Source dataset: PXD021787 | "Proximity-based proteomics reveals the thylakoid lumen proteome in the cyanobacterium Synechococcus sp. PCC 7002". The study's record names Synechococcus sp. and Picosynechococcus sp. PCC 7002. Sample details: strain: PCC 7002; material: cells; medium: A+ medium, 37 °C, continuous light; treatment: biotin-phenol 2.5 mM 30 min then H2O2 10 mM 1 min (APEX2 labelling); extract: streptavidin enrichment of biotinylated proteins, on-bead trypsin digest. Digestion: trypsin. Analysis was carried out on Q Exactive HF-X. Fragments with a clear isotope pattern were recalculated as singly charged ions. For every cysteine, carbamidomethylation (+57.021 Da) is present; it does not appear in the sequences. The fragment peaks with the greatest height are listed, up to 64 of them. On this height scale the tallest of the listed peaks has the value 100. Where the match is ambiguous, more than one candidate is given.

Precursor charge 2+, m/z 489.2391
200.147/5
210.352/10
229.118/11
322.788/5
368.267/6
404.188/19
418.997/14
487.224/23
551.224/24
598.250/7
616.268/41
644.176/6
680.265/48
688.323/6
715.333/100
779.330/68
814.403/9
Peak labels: 715.333 y7-CH4SO, 779.330 y7, 680.265 y6, 616.268 y6-CH4SO, 551.224 y5, 487.224 y5-CH4SO, 404.188 y4, 229.118 internal VE, 814.403 y8-CH4SO, 688.323 b7
Match: VVVEM[+15.9949]GGDR
Match confidence: 0.99
PTMs: oxidation on M5
Calculated monoisotopic mass: 976.4648 Da
Precursor error: -1.2 ppm
Backbone bonds with an ion: 5 of 8
Observed mass: 976.464 Da
Residues whose order the peaks leave open: D8-R9